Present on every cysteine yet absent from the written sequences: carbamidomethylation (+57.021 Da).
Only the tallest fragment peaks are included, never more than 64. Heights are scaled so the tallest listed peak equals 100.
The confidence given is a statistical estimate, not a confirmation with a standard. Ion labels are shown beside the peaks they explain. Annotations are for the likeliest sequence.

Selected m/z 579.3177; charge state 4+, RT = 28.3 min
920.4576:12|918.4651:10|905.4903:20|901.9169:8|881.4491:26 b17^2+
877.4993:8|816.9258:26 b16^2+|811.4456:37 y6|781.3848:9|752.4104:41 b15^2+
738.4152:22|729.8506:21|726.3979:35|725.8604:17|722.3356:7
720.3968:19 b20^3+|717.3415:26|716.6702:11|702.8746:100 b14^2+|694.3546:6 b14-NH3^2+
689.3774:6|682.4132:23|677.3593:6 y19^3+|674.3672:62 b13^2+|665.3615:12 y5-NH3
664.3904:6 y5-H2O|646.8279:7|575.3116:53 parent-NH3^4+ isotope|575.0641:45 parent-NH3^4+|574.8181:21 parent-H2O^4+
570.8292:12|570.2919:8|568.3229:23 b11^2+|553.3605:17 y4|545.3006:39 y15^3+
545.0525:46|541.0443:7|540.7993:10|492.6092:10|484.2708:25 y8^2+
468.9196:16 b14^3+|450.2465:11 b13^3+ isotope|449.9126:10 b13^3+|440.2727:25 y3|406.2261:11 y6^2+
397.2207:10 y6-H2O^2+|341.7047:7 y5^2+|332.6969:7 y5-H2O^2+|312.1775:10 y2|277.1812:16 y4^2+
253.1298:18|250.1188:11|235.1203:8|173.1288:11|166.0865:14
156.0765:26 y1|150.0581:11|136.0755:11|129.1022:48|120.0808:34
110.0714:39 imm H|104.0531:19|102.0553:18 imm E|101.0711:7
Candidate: KRNPANRLGAGPDGVEEIKRH
Reliability: confident
Molecular formula: C97H164N36O30
Mass error: +0.1 ppm
Share of listed intensity explained: 59%
Taxon: Homo sapiens
Measured neutral mass: 2313.242 Da
Order taken from the database: K1-R2, N3-N6, R7-G11, P12-D13

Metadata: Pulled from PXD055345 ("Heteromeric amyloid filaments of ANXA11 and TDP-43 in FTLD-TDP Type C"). The sample under study is from Homo sapiens. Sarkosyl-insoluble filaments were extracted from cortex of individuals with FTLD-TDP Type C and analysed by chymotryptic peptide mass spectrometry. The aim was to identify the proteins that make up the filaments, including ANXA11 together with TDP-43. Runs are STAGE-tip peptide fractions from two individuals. Recorded for this sample: material: prefrontal cortex, sarkosyl-insoluble filament extract; clinical group: FTLD-TDP type C; extract: sarkosyl-insoluble, chymotrypsin digest; fraction: 4. Cleaved with chymotrypsin. Run on Q Exactive Plus, fragmented with HCD.